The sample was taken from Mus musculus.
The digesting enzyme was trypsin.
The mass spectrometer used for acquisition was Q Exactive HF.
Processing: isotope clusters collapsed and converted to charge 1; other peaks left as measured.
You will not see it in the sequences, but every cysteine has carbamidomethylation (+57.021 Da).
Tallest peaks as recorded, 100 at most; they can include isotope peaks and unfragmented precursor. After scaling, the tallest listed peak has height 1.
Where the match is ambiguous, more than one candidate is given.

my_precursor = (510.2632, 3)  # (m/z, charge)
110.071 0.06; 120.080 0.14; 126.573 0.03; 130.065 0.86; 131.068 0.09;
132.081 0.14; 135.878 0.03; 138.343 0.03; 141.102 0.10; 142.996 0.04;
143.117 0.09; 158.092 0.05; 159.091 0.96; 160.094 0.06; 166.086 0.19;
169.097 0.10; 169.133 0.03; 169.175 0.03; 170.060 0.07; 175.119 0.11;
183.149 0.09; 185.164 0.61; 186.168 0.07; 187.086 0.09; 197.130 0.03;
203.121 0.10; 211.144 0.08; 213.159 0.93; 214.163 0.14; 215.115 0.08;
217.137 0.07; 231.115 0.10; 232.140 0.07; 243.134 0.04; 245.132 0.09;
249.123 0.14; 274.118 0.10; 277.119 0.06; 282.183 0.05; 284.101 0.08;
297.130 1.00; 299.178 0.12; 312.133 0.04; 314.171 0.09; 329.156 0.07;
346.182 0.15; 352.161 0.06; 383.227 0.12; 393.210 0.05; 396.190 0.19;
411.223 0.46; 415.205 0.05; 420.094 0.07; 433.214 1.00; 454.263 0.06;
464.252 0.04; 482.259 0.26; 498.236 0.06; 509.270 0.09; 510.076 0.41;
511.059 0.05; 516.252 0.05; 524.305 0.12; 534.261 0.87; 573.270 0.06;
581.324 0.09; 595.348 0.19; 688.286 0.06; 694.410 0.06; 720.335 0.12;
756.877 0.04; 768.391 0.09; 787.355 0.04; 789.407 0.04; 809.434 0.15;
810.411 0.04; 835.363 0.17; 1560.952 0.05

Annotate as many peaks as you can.
175.119,y1 +R
232.140,y2 +G
346.182,y3 +N
433.214,y4 +S
534.261,y5 +T
720.335,y6 +W
835.363,y7 +D
211.144,b2 +LP
282.183,b3 +A
411.223,b4 +E
524.305,b5 +I
595.348,b6 +A
694.410,b7 +V
809.434,b8 +D
158.092,y1-NH3
215.115,y2-NH3
329.156,y3-NH3
415.205,y4-H2O
516.252,y5-H2O
352.161,y6-NH3^2
393.210,b4-H2O
183.149,a2
383.227,a4
141.102,int PA-CO
169.097,int PA
243.134,int EI
314.171,int AEI
482.259,int PAEIA
581.324,int PAEIAV
159.091,immonium W
160.094,immonium W M+1

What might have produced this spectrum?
{"LPAEIAVDWTSNGR": 0.99}